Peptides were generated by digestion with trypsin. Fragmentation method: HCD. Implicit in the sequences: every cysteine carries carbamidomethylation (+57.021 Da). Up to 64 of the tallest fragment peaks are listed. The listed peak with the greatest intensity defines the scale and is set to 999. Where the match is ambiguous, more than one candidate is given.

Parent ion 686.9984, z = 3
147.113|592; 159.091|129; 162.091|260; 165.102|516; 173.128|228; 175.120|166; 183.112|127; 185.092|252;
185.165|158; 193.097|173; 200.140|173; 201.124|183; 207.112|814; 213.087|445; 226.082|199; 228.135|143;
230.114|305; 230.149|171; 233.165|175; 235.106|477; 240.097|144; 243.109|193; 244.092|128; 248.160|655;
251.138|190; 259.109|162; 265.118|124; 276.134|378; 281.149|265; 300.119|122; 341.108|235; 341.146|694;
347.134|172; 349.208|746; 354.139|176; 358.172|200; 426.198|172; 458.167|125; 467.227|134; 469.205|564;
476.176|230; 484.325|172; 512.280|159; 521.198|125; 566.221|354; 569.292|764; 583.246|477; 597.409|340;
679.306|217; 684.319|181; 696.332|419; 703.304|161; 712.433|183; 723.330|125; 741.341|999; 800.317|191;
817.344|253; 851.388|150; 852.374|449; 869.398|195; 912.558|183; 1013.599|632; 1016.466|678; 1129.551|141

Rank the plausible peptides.
- FSPDQQNLIFQGDGYTTK - 99%

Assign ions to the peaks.
147.113: y1, 185.092: SP internal, 200.140: NL-CO internal, 207.112: a2, 213.087: PD internal, 228.135: NL internal, 230.149: y2-H2O, 235.106: b2, 243.109: QN internal, 244.092: DQ internal, 248.160: y2, 265.118: YT internal, 276.134: FQ internal, 300.119: SPD internal, 341.146: PDQ internal, 349.208: y3, 426.198: y8-H2O 2+, 469.205: PDQQ internal, 569.292: y5, 583.246: PDQQN internal, 684.319: y6, 696.332: PDQQNL internal, 703.304: b6, 723.330: y7-H2O, 741.341: y7, 800.317: b7-NH3, 817.344: b7, 851.388: y8-H2O, 852.374: y8-NH3, 869.398: y8, 1016.466: y9, 1129.551: y10

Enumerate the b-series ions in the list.
b2, b6 and b7.

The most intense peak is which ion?
At m/z 741.341: y7, corresponding to the last 7 residues (GDGYTTK), charge 1+.

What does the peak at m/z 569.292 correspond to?
The ion at m/z 569.292 is y5, corresponding to the last 5 residues (GYTTK), charge 1+.

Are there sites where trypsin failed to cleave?
Missed cleavages: none.